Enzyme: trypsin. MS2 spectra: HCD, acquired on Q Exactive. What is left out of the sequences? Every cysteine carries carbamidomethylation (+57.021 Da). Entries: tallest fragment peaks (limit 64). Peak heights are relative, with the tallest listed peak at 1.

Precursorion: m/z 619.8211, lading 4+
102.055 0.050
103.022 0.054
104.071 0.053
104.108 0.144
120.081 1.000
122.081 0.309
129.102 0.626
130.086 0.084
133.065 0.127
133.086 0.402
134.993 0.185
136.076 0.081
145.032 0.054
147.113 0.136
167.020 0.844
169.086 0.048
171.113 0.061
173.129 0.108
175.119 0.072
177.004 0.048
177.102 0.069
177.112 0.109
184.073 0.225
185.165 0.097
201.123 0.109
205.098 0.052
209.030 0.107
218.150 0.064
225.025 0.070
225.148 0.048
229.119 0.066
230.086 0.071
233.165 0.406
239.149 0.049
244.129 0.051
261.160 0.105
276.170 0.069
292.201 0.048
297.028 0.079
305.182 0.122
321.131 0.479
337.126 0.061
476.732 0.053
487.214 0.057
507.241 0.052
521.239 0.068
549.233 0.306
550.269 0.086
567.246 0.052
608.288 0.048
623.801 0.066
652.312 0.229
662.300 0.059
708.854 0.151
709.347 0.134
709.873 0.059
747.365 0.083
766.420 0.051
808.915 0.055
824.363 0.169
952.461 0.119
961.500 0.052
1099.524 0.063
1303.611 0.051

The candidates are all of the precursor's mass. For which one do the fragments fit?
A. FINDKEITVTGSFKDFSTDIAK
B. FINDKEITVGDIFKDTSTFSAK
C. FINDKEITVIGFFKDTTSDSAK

C. Matching the b and y ions to the spectrum gives 7 for A, 8 for B and 18 for C.

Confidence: 99%
Ion assignments:
147.113  y1
218.150  y2
305.182  y3
507.241  y5
608.288  y6
824.363  y8
952.461  y9
476.732  y9²⁺
1099.524  y10
550.269  y10²⁺
623.801  y11²⁺
1303.611  y12
652.312  y12²⁺
708.854  y13²⁺
808.915  y15²⁺
261.160  b2
747.365  b6
961.500  b8
129.102  y1-H2O
130.086  y1-NH3
201.123  y2-NH3
233.165  a2
487.214  int. NDKE
102.055  imm(E)
120.081  imm(F)